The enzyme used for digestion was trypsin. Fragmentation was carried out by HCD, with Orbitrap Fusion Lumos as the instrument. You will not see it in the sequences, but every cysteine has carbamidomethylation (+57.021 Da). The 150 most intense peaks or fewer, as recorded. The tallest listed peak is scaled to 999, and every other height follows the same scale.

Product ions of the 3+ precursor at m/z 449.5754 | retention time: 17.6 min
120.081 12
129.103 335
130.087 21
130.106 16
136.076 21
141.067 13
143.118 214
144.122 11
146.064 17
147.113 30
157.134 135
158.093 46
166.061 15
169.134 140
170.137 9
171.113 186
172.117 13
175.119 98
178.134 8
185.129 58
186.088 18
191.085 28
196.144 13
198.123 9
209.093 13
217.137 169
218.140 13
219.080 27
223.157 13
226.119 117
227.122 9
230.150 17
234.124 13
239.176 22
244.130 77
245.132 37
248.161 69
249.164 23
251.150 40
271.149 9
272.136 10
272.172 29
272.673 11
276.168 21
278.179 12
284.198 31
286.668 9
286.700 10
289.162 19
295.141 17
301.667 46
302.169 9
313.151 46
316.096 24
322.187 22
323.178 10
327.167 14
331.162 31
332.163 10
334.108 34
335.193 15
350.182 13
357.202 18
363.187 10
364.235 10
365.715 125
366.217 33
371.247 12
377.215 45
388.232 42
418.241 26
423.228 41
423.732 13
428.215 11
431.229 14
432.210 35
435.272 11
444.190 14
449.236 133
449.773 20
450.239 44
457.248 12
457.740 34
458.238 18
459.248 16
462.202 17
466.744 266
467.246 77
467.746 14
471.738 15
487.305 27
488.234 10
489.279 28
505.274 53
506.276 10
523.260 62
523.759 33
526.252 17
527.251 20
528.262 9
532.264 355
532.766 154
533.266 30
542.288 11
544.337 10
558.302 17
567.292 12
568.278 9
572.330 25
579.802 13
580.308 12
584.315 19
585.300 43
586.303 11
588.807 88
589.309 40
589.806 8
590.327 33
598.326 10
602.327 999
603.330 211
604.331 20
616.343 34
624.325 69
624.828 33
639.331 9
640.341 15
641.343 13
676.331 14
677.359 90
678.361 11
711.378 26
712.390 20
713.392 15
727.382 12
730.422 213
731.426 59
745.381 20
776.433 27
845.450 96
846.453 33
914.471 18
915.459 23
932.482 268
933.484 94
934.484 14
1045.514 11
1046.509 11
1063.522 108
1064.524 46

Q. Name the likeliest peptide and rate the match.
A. VAIMSDKPQTTR (confidence 0.99)

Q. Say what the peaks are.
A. 143.118 [a2]; 144.122 [a2 iso1]; 157.134 [int(AI-CO)]; 158.093 [y1-NH3]; 171.113 [b2]; 172.117 [b2 iso1]; 175.119 [y1]; 185.129 [int(AI)]; 191.085 [int(MS-CO)]; 198.123 [int(PQ-CO)]; 217.137 [int(IM-CO)]; 218.140 [int(IM-CO) iso1]; 219.080 [int(MS)]; 226.119 [int(PQ)]; 227.122 [int(PQ) iso1]; 244.130 [int(DK)]; 245.132 [int(IM)]; 276.168 [y2]; 284.198 [b3]; 301.667 [y5++]; 302.169 [y5++ iso1]; 313.151 [int(SDK-H2O)]; 316.096 [int(MSD-H2O)]; 327.167 [int(PQT)]; 331.162 [int(SDK)]; 332.163 [int(IMS)]; 334.108 [int(MSD)]; 357.202 [y6-NH3++]; 365.715 [y6++]; 366.217 [y6++ iso1]; 377.215 [y3]; 423.228 [y7++]; 423.732 [y7++ iso1]; 428.215 [int(SDKP)]; 457.740 [y8-H2O++]; 458.238 [y8-H2O++ iso1]; 462.202 [int(MSDK)]; 466.744 [y8++]; 467.246 [y8++ iso1]; 467.746 [y8++ iso2]; 505.274 [y4]; 506.276 [y4 iso1]; 523.260 [y9-H2O++]; 523.759 [y9-H2O++ iso1]; 532.264 [y9++]; 532.766 [y9++ iso1]; 533.266 [y9++ iso2]; 579.802 [y10-H2O++]; 580.308 [y10-H2O++ iso1]; 584.315 [y5-H2O]; 585.300 [y5-NH3]; 586.303 [y5-NH3 iso1]; 588.807 [y10++]; 589.309 [y10++ iso1]; 589.806 [y10++ iso2]; 602.327 [y5]; 603.330 [y5 iso1]; 604.331 [y5 iso2]; 624.325 [y11++]; 624.828 [y11++ iso1]; 727.382 [b7-H2O]; 730.422 [y6]; 731.426 [y6 iso1]; 845.450 [y7]; 846.453 [y7 iso1]; 914.471 [y8-H2O]; 915.459 [y8-NH3]; 932.482 [y8]; 933.484 [y8 iso1]; 934.484 [y8 iso2]; 1045.514 [y9-H2O]; 1046.509 [y9-H2O iso1]; 1063.522 [y9]; 1064.524 [y9 iso1]

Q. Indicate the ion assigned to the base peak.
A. That peak, m/z 602.327, is y5: the last 5 residues (PQTTR), charge 1+.

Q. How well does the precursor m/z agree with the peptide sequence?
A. m/z (calc) = 449.5747; error = +1.5 ppm.